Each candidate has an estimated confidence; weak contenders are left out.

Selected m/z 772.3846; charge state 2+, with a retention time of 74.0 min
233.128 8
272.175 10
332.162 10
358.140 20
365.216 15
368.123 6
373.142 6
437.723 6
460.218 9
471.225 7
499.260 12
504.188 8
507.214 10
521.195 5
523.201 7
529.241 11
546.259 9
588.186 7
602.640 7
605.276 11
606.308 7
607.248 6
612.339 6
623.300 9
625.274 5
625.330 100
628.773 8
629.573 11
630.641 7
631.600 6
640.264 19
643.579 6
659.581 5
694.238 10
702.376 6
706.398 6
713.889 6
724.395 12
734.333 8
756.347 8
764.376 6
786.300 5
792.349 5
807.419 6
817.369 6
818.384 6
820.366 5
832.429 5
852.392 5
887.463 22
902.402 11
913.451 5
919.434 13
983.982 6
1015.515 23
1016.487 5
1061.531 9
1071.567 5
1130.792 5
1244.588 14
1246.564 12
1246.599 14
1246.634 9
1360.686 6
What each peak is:
- a2+, 272.175
- internal-PYA, 332.162
- y3+, 365.216
- internal-NDQY, 521.195
- b4+, 529.241
- y5+, 625.330
- b5-NH3+, 640.264
- y6+, 724.395
- b6+, 820.366
- y7+, 887.463
- b7-NH3+, 902.402
- b7+, 919.434
- y8+, 1015.515
- b8+, 1016.487
- y10+, 1244.588
Candidate: WINDQYVPYAFK (almost certain, 99%)
Formula: C76H102N16O19
Monoisotopic mass: 1542.7507 Da
Error: +2.5 ppm
Share of listed intensity explained: 43%
Backbone bonds with an ion: 7 of 11
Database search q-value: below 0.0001
Neutral mass: 1542.755 Da

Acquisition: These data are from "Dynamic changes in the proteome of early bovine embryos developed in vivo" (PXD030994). Source species: Bos taurus. The digesting enzyme was trypsin. Instrument: timsTOF Pro.